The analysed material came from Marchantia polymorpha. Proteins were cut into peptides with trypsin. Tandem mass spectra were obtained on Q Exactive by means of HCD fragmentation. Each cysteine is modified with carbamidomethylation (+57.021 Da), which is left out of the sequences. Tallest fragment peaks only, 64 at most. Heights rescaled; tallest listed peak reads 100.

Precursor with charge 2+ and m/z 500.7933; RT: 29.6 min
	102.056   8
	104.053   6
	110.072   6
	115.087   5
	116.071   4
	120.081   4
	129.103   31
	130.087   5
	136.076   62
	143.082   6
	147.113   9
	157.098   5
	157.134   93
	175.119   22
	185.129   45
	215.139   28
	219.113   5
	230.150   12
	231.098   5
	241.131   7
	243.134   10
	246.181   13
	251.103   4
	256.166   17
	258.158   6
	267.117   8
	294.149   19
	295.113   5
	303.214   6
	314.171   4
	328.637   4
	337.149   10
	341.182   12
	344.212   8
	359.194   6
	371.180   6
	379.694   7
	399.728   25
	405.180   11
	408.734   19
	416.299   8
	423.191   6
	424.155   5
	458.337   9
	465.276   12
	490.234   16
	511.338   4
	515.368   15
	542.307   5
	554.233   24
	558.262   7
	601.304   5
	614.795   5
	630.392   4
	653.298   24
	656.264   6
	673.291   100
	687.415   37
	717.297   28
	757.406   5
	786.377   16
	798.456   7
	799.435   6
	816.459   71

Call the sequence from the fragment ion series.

The precursor is at m/z 500.7933, its charge is 2+, and its neutral mass is 999.572 Da.

The y series goes from the C-terminus, and its starting value is water plus a proton (19.018):
y1 175.119: +156.101 = R
y2 303.214: +128.095 = K
y3 416.299: +113.085 = L/I
y4 515.368: +99.069 = V
y5 630.392: +115.024 = D
y6 687.415: +57.023 = G
y7 816.459: +129.044 = E
MH+ - last y ion: 184.12 = a gap that could be A + L/I

Reading from the N-terminal end, the b series starts at a proton (1.007):
b2 185.129: +184.122 = a gap that could be A + L/I
b3 314.171: +129.042 = E

Sequence with mass gaps: [gap 184.122]EGDVLKR. Read L as L or I.

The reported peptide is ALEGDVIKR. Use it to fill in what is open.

The gap of 184.122 is AL, calculated 184.121.
Calculated mass 999.571 Da; observed 999.572 Da.

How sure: 99%
Fragment ions: 175.12 = y1 | 303.21 = y2 | 416.30 = y3 | 515.37 = y4 | 630.39 = y5 | 687.42 = y6 | 344.21 = y6(2+) | 816.46 = y7 | 408.73 = y7(2+) | 465.28 = y8(2+) | 185.13 = b2 | 314.17 = b3 | 799.44 = y7-17 | 399.73 = y7-18(2+) | 157.13 = a2 | 102.06 = imm. E
Likely interfering peptide: TREGNDLYMEM[+15.9949]K (3+), giving 147.11 = y1 | 258.16 = b2 | 294.15 = y2 | 423.19 = y3 | 554.23 = y4 | 558.26 = b5 | 673.29 = b6 | 717.30 = y5 | 786.38 = b7